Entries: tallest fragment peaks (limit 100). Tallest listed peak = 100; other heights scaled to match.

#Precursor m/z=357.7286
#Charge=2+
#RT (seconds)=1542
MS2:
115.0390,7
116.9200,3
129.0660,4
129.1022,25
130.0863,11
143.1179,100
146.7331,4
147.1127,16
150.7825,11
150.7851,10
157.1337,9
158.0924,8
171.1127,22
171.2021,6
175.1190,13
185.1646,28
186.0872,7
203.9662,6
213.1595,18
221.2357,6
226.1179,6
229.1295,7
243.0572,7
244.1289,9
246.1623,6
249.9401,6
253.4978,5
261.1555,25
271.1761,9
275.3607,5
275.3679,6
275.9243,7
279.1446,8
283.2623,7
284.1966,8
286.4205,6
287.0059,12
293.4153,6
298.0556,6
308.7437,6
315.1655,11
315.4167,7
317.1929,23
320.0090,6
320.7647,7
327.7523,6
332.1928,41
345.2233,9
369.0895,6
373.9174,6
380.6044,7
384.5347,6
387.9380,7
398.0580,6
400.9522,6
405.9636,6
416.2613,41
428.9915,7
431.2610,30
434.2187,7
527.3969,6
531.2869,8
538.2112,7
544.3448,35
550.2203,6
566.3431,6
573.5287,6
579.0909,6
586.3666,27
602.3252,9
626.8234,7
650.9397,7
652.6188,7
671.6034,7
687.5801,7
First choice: AVIVANK 60% / AVLVANK 35%
Marked peaks (first sequence): [(129.1022, "y1-H2O"), (130.0863, "y1-NH3"), (143.1179, "a2"), (147.1127, "y1"), (171.1127, "b2"), (244.1289, "y2-NH3"), (261.1555, "y2"), (284.1966, "b3"), (315.1655, "y3-NH3"), (332.1928, "y3"), (431.2610, "y4"), (544.3448, "y5")]

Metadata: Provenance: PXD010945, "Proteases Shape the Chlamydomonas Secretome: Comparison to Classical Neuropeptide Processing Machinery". Source organism: Chlamydomonas reinhardtii. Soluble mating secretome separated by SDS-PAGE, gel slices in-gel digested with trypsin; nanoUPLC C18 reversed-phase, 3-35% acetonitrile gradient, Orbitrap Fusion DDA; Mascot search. Conditions of this sample: material: soluble secretome of mating gametes; extract: SDS-PAGE gel slice, tryptic digest. Proteolysis: trypsin. MS used: Orbitrap Fusion.